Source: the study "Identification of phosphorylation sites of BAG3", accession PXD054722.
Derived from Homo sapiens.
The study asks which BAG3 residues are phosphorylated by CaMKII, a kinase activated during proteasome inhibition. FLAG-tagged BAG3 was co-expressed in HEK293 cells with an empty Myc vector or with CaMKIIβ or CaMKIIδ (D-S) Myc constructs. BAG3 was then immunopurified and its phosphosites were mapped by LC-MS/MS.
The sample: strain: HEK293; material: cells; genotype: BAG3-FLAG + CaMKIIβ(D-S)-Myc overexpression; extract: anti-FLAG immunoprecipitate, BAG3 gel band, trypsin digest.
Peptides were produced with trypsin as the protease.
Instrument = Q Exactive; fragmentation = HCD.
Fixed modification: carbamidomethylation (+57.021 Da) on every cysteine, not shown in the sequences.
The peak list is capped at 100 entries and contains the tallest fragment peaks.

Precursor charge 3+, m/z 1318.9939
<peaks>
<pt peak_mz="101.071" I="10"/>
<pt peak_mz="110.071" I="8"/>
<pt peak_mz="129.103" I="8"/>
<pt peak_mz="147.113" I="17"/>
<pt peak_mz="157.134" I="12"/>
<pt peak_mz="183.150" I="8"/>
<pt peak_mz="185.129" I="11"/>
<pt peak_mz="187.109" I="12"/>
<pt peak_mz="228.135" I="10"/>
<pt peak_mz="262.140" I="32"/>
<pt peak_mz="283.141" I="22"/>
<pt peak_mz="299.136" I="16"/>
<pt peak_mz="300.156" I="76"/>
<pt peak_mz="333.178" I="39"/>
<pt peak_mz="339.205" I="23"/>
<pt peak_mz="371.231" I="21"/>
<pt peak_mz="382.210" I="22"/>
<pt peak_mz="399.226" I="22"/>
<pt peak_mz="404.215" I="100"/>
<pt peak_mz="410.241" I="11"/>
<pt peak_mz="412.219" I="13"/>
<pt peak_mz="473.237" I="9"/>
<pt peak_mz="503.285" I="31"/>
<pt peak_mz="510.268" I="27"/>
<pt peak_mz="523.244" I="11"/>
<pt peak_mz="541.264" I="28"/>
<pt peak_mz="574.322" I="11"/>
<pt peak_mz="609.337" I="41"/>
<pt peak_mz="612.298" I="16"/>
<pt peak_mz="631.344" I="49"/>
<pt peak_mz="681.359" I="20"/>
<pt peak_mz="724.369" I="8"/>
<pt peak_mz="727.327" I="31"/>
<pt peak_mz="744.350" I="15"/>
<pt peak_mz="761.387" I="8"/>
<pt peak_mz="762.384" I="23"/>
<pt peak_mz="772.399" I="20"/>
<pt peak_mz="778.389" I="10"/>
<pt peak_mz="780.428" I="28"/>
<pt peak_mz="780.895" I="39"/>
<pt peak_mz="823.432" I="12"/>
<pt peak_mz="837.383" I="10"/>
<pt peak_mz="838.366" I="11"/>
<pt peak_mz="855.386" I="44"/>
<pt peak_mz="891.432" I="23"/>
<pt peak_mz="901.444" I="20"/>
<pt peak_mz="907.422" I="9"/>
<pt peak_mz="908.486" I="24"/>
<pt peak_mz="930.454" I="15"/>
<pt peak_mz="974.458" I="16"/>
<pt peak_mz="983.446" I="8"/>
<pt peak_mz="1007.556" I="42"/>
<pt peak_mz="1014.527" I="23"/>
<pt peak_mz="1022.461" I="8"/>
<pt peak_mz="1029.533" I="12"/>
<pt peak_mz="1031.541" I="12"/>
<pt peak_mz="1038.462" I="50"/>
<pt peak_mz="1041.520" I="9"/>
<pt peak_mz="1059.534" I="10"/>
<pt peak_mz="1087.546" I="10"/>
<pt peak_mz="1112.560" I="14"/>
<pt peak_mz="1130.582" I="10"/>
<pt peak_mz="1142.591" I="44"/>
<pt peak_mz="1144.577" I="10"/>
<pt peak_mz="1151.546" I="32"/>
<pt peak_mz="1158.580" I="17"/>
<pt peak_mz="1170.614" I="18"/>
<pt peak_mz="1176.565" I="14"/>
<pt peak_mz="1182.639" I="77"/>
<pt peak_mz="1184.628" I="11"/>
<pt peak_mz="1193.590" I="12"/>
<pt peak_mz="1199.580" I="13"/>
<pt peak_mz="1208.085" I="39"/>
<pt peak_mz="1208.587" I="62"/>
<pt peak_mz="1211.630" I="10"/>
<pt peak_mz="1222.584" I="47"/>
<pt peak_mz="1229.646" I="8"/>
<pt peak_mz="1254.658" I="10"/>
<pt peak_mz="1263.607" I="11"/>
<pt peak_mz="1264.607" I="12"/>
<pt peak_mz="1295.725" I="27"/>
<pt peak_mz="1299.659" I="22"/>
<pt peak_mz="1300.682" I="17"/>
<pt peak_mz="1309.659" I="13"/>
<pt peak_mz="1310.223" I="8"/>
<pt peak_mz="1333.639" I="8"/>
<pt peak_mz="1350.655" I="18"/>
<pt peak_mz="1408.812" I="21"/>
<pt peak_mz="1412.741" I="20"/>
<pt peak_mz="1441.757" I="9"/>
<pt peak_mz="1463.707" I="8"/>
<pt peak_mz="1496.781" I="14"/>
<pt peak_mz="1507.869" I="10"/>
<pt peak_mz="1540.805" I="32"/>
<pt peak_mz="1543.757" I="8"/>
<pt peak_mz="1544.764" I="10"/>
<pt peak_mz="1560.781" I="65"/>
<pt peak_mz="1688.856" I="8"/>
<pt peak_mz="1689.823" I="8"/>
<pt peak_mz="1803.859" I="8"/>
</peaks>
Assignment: AIDVPGQVQVYELQPSNLEADQPLQAIM(ox)EMGAVAADK (good)
Modifications: oxidation on M28
Elemental formula: C171H276N44O59S2
Theoretical neutral mass: 3953.9391 Da
Mass error: +5.3 ppm
Explained intensity: 66%
Cleavages seen: 26 of 36
Source protein: BAG family molecular chaperone regulator 3 (BAG3, O95817)
Organism: Homo sapiens
Neutral mass: 3953.960 Da
Order not fixed by the main ion series: A1-I2, P5-Q7, P15-A20, D21-Q22, P23-L24
What each peak is: 101.07: imm Q, 129.10: y1-H2O, 147.11: y1, 157.13: a2, 185.13: b2, 228.14: internal QV, 262.14: y2, 283.14: internal PGQ, 299.14: internal PSN, 300.16: b3, 333.18: y3, 339.21: internal LQP, 371.23: a4, 382.21: internal VPGQ, 399.23: b4, 404.22: y4, 410.24: internal PLQA, 412.22: internal PSNL, 503.29: y5, 510.27: internal PGQVQ, 541.26: internal PSNLE, 574.32: y6, 609.34: internal PGQVQV, 612.30: internal PSNLEA, 631.34: y7, 681.36: b7, 762.38: y8, 780.43: b8, 780.90: y15^2, 891.43: y9, 908.49: b9, 974.46: y10-CH4SO, 1007.56: b10, 1038.46: y10, 1087.55: y11-CH4SO, 1151.55: y11, 1158.58: y12-CH4SO, 1170.61: b11, 1199.58: y23-NH3^2, 1208.09: y23^2, 1208.59: y23^2 isotope, 1222.58: y12, 1263.61: y24-NH3^2, 1299.66: b12, 1350.66: y13, 1412.74: b13, 1496.78: y15-CH4SO, 1540.81: b14, 1543.76: y15-NH3, 1544.76: y15-NH3 isotope, 1560.78: y15, 1803.86: y17